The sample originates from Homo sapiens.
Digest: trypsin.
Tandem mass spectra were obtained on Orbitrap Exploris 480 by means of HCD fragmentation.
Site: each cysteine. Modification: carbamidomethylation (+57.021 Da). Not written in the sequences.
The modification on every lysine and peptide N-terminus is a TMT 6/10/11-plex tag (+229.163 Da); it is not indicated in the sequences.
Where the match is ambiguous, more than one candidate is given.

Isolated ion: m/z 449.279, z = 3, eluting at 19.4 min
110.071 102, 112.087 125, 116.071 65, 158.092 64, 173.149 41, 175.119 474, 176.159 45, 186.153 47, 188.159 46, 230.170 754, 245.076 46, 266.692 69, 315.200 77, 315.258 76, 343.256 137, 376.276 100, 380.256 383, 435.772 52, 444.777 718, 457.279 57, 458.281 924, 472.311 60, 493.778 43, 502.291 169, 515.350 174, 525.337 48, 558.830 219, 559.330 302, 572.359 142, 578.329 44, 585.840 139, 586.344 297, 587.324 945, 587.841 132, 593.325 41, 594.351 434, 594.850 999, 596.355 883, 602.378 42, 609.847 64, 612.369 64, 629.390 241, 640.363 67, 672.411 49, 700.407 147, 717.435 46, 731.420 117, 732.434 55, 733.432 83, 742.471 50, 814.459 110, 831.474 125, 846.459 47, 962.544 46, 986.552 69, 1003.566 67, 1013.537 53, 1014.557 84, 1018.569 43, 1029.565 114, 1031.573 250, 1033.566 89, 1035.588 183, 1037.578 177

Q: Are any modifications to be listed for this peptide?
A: The answer is no.

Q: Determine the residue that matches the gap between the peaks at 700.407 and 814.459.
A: Peak-to-peak difference 114.052; matches asparagine (N), residue mass 114.043.

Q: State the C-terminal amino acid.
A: Arginine, written R.

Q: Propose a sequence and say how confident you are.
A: {"LDELNKR": 0.99}

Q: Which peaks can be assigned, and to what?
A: 112.087 -> R-NH3 immonium; 158.092 -> y1-NH3; 175.119 -> y1; 230.170 -> intact tag; 245.076 -> int DE; 266.692 -> y2 2+; 315.200 -> y3-NH3 2+; 315.258 -> a1; 343.256 -> b1; 380.256 -> y4 2+; 435.772 -> y5-H2O 2+; 444.777 -> y5 2+; 458.281 -> b2; 472.311 -> int NK; 493.778 -> y6-NH3 2+; 502.291 -> y6 2+; 515.350 -> y2-NH3; 559.330 -> a3; 587.324 -> b3; 629.390 -> y3-NH3; 672.411 -> a4; 700.407 -> b4; 742.471 -> y4-NH3; 814.459 -> b5; 986.552 -> y6-NH3; 1003.566 -> y6

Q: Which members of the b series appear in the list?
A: b1, b2, b3, b4 and b5.

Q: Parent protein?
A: Autotaxin (ENPP2, Q13822), residues 579 to 585.